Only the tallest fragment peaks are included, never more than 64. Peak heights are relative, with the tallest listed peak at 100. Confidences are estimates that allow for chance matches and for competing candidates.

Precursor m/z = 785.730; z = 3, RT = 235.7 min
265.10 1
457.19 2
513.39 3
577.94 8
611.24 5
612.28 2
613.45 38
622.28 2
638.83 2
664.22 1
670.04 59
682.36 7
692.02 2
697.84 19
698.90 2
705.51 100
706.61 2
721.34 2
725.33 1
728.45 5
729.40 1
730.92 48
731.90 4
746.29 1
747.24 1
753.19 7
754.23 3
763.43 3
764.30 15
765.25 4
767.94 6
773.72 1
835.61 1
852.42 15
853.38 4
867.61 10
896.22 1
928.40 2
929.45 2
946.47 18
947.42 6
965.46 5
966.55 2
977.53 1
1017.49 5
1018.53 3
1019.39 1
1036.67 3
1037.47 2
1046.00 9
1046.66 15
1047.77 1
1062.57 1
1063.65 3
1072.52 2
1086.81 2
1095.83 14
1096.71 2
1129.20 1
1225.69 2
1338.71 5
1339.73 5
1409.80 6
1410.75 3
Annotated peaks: 721.34 y7, 946.47 y9 +PQ, 1017.49 y10 +A, 728.45 b4, 577.94 b8++, 1225.69 b9 +A, 613.45 b9++, 1338.71 b10 +I, 670.04 b10++, 1409.80 b11 +A, 705.51 b11++, 867.61 b14++ +PQV, 1046.00 b18++, 1095.83 b19++ +V, 729.40 b4 isotope, 947.42 y9 isotope, 1018.53 y10 isotope, 1339.73 b10 isotope, 1410.75 b11 isotope
Candidate: (tmt)-NTPWPEAEAIAPQVGNDAVF (strong)
Bond coverage: 9 of 19
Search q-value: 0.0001
Protein: Eukaryotic translation initiation factor 3 subunit L (Eif3l, A0A8I5ZLD0)
Position in protein: 166-185
Taxon: Rattus norvegicus
Measured neutral mass: 2354.168 Da
Termini: one end was not made by the enzyme
Residues whose order the peaks leave open: N1-W4, P5-E8, P12-Q13, G15-A18

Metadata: Species of origin: Rattus norvegicus. Sample conditions: strain: Han Wistar (RjHan:WI); time: 12 weeks on diet; diet: CDAA and CSAA animals mixed in one TMT plex. Cleavage enzyme: trypsin. The instrument in this experiment was Orbitrap Fusion Lumos; ions were fragmented by CID. Fragment tolerance: 0.5 m/z.